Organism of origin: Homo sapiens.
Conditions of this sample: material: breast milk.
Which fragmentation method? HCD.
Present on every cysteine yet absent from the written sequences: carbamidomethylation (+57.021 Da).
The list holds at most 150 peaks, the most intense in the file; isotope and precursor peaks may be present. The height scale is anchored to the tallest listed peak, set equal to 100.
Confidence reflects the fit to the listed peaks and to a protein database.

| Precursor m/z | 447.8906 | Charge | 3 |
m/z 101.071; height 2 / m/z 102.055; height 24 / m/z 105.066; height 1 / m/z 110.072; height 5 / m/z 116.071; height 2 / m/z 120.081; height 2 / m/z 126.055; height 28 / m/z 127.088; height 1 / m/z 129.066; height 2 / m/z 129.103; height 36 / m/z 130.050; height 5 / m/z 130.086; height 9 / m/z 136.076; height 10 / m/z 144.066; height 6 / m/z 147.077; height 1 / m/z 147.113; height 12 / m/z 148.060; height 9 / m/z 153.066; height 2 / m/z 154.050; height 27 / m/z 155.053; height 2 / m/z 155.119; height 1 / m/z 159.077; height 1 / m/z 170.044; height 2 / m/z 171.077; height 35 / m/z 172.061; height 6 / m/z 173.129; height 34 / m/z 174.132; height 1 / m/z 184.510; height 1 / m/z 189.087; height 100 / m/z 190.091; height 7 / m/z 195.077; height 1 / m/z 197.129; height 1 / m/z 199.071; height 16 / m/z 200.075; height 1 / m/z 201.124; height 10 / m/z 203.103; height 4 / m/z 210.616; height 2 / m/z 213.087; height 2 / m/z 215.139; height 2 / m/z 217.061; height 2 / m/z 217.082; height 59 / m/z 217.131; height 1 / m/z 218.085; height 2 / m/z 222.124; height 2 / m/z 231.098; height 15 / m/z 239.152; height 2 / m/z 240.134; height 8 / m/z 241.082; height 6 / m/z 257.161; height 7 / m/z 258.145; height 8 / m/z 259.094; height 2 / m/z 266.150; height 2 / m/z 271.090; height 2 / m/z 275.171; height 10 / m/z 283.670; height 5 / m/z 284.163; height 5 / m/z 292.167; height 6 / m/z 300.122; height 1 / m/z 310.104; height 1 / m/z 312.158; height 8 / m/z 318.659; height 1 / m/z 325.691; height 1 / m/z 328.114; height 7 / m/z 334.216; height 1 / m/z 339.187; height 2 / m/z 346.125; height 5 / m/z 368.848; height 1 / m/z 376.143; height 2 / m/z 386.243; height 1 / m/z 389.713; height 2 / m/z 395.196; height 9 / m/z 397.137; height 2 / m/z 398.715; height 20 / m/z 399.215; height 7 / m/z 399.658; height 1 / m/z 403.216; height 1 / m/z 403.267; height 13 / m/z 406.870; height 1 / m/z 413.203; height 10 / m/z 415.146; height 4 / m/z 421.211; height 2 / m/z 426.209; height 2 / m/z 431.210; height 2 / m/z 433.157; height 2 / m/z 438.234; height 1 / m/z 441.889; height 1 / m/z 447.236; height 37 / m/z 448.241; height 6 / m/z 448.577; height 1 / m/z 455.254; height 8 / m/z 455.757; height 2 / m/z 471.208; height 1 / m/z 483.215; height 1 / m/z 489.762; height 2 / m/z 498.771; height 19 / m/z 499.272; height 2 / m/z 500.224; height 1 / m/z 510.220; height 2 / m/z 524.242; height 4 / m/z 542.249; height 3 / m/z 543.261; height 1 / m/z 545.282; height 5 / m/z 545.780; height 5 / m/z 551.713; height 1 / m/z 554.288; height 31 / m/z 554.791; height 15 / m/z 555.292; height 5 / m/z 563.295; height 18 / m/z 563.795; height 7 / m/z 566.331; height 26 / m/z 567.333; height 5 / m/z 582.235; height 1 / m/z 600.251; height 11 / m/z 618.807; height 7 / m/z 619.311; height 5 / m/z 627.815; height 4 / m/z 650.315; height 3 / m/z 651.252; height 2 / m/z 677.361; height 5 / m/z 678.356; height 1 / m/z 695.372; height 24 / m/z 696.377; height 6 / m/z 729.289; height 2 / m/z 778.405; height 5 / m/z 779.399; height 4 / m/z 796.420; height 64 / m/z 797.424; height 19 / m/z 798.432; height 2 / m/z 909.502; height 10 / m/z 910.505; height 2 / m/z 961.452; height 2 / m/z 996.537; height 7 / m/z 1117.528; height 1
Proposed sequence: SEESITEYKQK
Confidence: 99%
Modified residues: none | Formula: C57H92N14O23 | Monoisotopic mass: 1340.6460 Da | Protein match: Beta-casein (CSN2, P05814) | Position in protein: 25-35 | Species: Homo sapiens | Measured neutral mass: 1340.650 Da | Order taken from the database: none
Interpreted peaks:
- 101.071: Imm-Q
- 102.055: Imm-E
- 129.103: y(1)-H2O
- 130.086: y(1)-NH3
- 136.076: Imm-Y
- 147.113: y(1)
- 173.129: internal-SI-CO
- 174.132: internal-SI-CO 13C
- 189.087: a(2)
- 190.091: a(2) 13C
- 197.129: internal-IT-H2O
- 199.071: b(2)-H2O
- 200.075: b(2)-H2O 13C
- 201.124: internal-SI
- 203.103: internal-TE-CO
- 213.087: internal-TE-H2O
- 215.139: internal-IT
- 217.082: b(2)
- 218.085: b(2) 13C
- 231.098: internal-TE
- 241.082: internal-EE-H2O
- 257.161: y(2)-H2O
- 258.145: y(2)-NH3
- 259.094: internal-EE
- 275.171: y(2)
- 283.670: y(4)²⁺
- 292.167: internal-YK
- 328.114: b(3)-H2O
- 339.187: y(5)-H2O²⁺
- 346.125: b(3)
- 386.243: y(3)-NH3
- 389.713: y(6)-H2O²⁺
- 398.715: y(6)²⁺
- 399.215: y(6)²⁺ 13C
- 403.267: y(3)
- 415.146: b(4)-H2O
- 421.211: internal-EYK
- 433.157: b(4)
- 441.889: parent-H2O³⁺
- 455.254: y(7)²⁺
- 455.757: y(7)²⁺ 13C
- 489.762: y(8)-H2O²⁺
- 498.771: y(8)²⁺
- 499.272: y(8)²⁺ 13C
- 554.288: y(9)-H2O²⁺
- 554.791: y(9)-H2O²⁺ 13C
- 555.292: y(9)-H2O²⁺ 13C2
- 563.295: y(9)²⁺
- 563.795: y(9)²⁺ 13C
- 566.331: y(4)
- 567.333: y(4) 13C
- 618.807: y(10)-H2O²⁺
- 619.311: y(10)-H2O²⁺ 13C
- 627.815: y(10)²⁺
- 677.361: y(5)-H2O
- 695.372: y(5)
- 696.377: y(5) 13C
- 778.405: y(6)-H2O
- 796.420: y(6)
- 797.424: y(6) 13C
- 798.432: y(6) 13C2
- 909.502: y(7)
- 910.505: y(7) 13C
- 996.537: y(8)